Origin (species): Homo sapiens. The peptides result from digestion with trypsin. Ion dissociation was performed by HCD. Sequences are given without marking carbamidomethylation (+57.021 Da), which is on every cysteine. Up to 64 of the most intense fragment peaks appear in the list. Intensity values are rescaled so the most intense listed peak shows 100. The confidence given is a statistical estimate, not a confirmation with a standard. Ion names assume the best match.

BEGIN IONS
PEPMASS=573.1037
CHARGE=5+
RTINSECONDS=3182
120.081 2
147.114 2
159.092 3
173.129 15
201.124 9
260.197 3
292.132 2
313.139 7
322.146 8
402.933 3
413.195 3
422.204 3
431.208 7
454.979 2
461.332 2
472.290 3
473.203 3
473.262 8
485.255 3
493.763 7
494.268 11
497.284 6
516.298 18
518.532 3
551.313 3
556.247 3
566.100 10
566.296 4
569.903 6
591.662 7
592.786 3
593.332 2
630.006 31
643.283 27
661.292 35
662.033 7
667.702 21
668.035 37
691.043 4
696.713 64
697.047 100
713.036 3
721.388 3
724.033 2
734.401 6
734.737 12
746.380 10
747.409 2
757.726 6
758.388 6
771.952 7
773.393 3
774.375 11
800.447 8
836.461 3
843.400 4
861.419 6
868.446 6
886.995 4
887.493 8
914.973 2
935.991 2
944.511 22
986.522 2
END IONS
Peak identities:
| m/z | ion |
|---|---|
| 697.047 | y18+++ 13C |
| 696.713 | y18+++ |
| 668.035 | y17+++ 13C |
| 661.292 | b7 |
| 630.006 | y16+++ |
| 643.283 | b7-H2O |
| 944.511 | y16++ |
| 667.702 | y17+++ |
| 173.129 | int SI-CO |
| 734.737 | y19+++ 13C |
| 774.375 | b8 |
| 746.380 | a8 |
| 201.124 | int SI |
| 322.146 | b7-H2O++ |
| 431.208 | b9++ |
| 591.662 | y15+++ |
| 771.952 | y13++ |
| 734.401 | y19+++ |
| 861.419 | b9 |
| 886.995 | y15++ |
| 843.400 | b9-H2O |
| 422.204 | b9-H2O++ |
| 473.203 | b5 |
| 260.197 | y2 |
| 556.247 | b6-H2O |
| 836.461 | y14++ |
| 935.991 | y16-NH3++ |
| 147.114 | y1 |
Top candidate: RGSGDTSISIDTEASIREIKELNELK (high)
Elemental formula: C119H205N35O46; Theoretical neutral mass: 2860.4778 Da; Intensity explained: 73%; Cleavages seen: 10 of 25; Protein match: Leucine-rich repeat flightless-interacting protein 1 (LRRFIP1, Q32MZ4); Species: Homo sapiens; Residues whose order the peaks leave open: R1-D5, T6-S7, A14-E24